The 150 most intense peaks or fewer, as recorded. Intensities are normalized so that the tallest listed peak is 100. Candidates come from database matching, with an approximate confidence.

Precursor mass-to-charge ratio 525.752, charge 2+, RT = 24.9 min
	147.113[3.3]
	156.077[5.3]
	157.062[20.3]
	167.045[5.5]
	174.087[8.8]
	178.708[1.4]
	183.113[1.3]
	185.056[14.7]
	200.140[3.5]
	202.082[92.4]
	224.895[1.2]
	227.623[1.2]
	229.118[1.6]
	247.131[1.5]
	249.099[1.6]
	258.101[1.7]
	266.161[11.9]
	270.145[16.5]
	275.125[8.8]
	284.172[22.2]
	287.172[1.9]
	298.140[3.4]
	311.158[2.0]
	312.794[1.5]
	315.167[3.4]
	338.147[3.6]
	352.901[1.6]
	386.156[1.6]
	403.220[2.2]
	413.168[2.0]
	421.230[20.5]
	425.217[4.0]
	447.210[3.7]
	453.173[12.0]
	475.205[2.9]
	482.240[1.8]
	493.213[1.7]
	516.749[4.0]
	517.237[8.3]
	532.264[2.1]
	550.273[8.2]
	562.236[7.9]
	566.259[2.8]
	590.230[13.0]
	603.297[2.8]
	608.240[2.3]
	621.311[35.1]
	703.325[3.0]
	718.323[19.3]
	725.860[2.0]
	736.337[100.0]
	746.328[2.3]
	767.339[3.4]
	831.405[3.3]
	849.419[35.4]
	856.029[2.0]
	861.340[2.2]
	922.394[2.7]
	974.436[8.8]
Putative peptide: SNIDAEHHK
Match confidence: firm, 99%
Mods: none
Chemical formula: C43H67N15O16
Theoretical neutral mass: 1049.4890 Da
Bonds covered: 8 of 8
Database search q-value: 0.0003
Measured neutral mass: 1049.489 Da
Order not fixed by the main ion series: none
Peak labels:
736.337 → y(6)
202.082 → b(2)
849.419 → y(7)
621.311 → y(5)
284.172 → y(2)
421.230 → y(3)
718.323 → y(6)-H2O
185.056 → b(2)-NH3
453.173 → internal-DAEH
266.161 → y(2)-H2O
275.125 → internal-HH
174.087 → a(2)
517.237 → prec-NH3²⁺
550.273 → y(4)
425.217 → y(7)²⁺
516.749 → prec-H2O²⁺
338.147 → internal-AEH
315.167 → b(3)
767.339 → b(7)
298.140 → b(3)-NH3
147.113 → y(1)
831.405 → y(7)-H2O
475.205 → internal-AEHH
603.297 → y(5)-H2O
403.220 → y(3)-H2O
532.264 → y(4)-H2O
413.168 → b(4)-NH3
311.158 → y(5)²⁺
287.172 → a(3)
482.240 → y(8)²⁺
229.118 → internal-ID
247.131 → internal-HH-CO

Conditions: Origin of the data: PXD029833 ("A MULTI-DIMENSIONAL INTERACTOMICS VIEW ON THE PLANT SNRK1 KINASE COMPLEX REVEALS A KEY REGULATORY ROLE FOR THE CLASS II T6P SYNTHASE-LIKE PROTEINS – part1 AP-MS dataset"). The sample under study is from Arabidopsis thaliana. Protease for the digest: trypsin.